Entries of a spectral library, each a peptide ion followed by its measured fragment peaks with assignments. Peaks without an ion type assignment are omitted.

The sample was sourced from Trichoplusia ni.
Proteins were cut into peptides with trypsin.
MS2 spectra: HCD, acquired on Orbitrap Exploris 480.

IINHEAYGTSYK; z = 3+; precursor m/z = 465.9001
129.103,23 y1-H2O
130.087,19 y1-NH3
136.077,100 Y immonium
147.114,43 y1
199.182,49 a2
224.117,5 NH-CO internal
227.176,5 b2
228.137,5 IN internal
239.116,4 HE-CO internal
252.111,34 NH internal
267.111,11 HE internal
269.139,4 y5-H2O 2+
293.155,4 y2-NH3
310.178,29 y2
365.195,14 INH internal
381.155,13 NHE internal
397.211,16 y3
450.286,5 a4
452.193,8 NHEA internal
478.278,5 b4
494.238,8 INHE internal
498.259,6 y4
519.240,11 y9-H2O 2+
528.246,43 y9 2+
537.273,8 y5-H2O
555.280,33 y5
576.755,22 y10-NH3 2+
585.269,30 y10 2+
607.325,14 b5
633.303,13 y11-NH3 2+
641.813,5 y11 2+
678.362,13 b6
718.346,24 y6
789.384,36 y7
900.416,8 y8-H2O
918.424,43 y8
1055.485,10 y9
Assignment confidence: 99%

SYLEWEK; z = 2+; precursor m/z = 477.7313
129.103,7 y1-H2O
130.087,5 y1-NH3
136.077,23 Y immonium
147.114,8 y1
159.093,12 W immonium
215.140,4 LE-CO internal
223.109,100 a2
243.135,6 LE internal
251.104,14 b2
258.146,9 y2-H2O
276.157,10 y2
288.136,5 EW-CO internal
298.121,3 EW-H2O internal
316.131,6 EW internal
406.200,1 YLE internal
427.164,1 EWE-H2O internal
429.215,5 LEW internal
445.174,1 EWE internal
445.209,2 y3-NH3
462.237,19 y3
558.259,3 LEWE internal
573.270,7 y4-H2O
591.281,13 y4
704.366,32 y5
867.428,2 y6
Assignment confidence: 99%

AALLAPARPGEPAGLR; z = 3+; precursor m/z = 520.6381
141.103,3 AP-CO internal
143.083,14 b2
157.135,4 AL-CO internal
158.093,2 y1-NH3
169.098,4 AP internal
175.120,9 y1
185.130,4 AL internal
199.182,13 LL-CO internal
227.177,8 LL internal
256.167,30 b3
282.181,2 LAP internal
298.214,3 ALL internal
325.200,4 PAR internal
341.258,2 a4
369.252,4 b4
395.268,1 LLAP internal
396.238,2 APAR internal
412.295,2 a5
440.289,1 b5
476.772,1 y9 2+
496.289,1 y5-NH3
512.293,2 y10 2+
513.318,12 y5
551.813,1 y11-H2O 2+
552.305,8 y11-NH3 2+
560.818,95 y11 2+
587.333,3 y12-H2O 2+
587.827,5 y12-NH3 2+
596.337,100 y12 2+
608.320,5 PARPGE internal
643.873,1 y13-H2O 2+
644.374,1 y13-H2O 2+ 13C
652.880,76 y13 2+
709.422,24 y14 2+
744.941,3 y15 2+
796.436,19 y8
935.512,2 y9-NH3
1006.550,3 y10-NH3
1103.604,2 y11-NH3
Assignment confidence: 99%

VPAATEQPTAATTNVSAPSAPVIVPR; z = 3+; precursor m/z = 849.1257
141.103,2 PA-CO internal
167.083,4 PS-H2O internal
169.099,2 PA internal
169.135,3 a2
185.093,5 PS internal
186.125,4 y3 2+
197.130,4 b2
214.120,2 NV internal
216.099,6 TN internal
238.120,8 SAP-H2O internal
240.136,4 PAA internal
256.131,4 SAP internal
268.168,3 b3
272.173,11 y2
317.148,2 TTN internal
339.205,3 b4
340.729,4 y6 2+
341.184,3 PAAT internal
371.243,5 y3
440.254,2 b5
468.290,12 y9 2+
484.327,3 y4
569.296,4 b6
598.287,8 PAATEQ internal
680.450,22 y6
697.355,17 b7
751.485,5 y7
838.517,7 y8
877.447,2 b9-H2O
895.457,5 b9
935.573,100 y9
966.495,13 b10
1006.611,14 y10
1019.522,2 b11-H2O
1037.533,13 b11
1093.644,50 y11
1120.573,5 b12-H2O
1138.582,4 b12
1192.711,6 y12
1221.615,3 b13-H2O
1306.759,3 y13
1353.676,3 b14
Assignment confidence: 85%
Other candidates: PVAATEQPTAATTNVSAPSAPVIVPR (15%)

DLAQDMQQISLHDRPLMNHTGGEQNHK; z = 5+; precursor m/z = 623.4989
129.103,3 y1-H2O
147.114,4 y1
200.104,14 AQ internal
201.125,100 a2
229.120,32 b2
244.094,5 QD internal
257.126,4 y7 3+
260.108,3 MQ internal
284.174,3 y2
300.157,5 b3
315.132,11 AQD internal
375.135,5 QDM internal
435.710,3 y8 2+
503.196,3 QDMQ internal
661.994,3 y17 3+
691.007,14 y18 3+
712.345,3 y6
728.702,10 y19 3+
769.364,16 y7
771.386,6 y20 3+
867.418,3 y15 2+
870.411,9 y8
896.099,7 y23 3+
927.436,4 y16-NH3 2+
935.943,4 y16 2+
1027.496,4 y18-NH3 2+
1036.003,8 y18 2+
1092.548,3 y19 2+
1093.048,5 y19 2+ 13C
Assignment confidence: 99%